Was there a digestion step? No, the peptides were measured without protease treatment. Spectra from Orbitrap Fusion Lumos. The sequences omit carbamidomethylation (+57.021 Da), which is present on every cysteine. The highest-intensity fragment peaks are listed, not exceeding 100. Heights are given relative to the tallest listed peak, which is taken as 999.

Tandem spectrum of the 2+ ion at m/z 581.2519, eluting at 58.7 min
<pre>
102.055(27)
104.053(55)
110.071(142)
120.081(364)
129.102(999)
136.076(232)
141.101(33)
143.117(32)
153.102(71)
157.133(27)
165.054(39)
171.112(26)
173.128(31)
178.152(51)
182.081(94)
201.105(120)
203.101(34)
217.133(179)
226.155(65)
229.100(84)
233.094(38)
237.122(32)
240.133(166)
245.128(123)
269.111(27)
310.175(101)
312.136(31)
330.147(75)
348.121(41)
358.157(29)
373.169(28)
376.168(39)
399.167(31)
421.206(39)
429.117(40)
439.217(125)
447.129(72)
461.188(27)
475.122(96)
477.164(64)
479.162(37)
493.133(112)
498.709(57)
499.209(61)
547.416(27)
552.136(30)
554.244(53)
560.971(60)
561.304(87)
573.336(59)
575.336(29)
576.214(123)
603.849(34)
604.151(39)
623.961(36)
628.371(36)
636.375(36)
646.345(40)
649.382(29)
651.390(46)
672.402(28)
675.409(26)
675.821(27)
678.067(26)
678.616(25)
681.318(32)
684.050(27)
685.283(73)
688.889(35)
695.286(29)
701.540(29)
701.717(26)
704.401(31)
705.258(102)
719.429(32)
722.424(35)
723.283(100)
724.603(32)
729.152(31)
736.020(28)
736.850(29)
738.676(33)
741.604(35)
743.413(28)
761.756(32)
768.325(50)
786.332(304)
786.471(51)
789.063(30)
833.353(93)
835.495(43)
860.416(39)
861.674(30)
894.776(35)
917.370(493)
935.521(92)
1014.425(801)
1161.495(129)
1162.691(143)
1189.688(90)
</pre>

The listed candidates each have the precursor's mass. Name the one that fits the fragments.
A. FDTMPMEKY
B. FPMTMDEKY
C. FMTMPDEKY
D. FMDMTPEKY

Option B. Totals of matched b and y ions: 5 for A, 11 for B, 6 for C and 5 for D.

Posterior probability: 99%
Fragment ions:
102.055: E immonium
104.053: M immonium
120.081: F immonium
136.076: Y immonium
182.081: y1
201.105: internal-PM-CO
217.133: a2
229.100: internal-PM
233.094: internal-MT
245.128: b2
269.111: y4-NH3^2
310.175: y2
312.136: internal-PMT-H2O
330.147: internal-PMT
348.121: internal-TMD
358.157: b3-H2O
373.169: internal-DEK
376.168: b3
421.206: y3-H2O
439.217: y3
461.188: internal-PMTM
477.164: internal-TMDE
479.162: internal-MTMD
498.709: y8-H2O^2
499.209: y8-H2O^2 isotope
554.244: y4
576.214: internal-PMTMD
685.283: y5
695.286: a6
705.258: internal-PMTMDE
723.283: b6
768.325: y6-H2O
786.332: y6
917.370: y7
1014.425: y8
1161.495: parent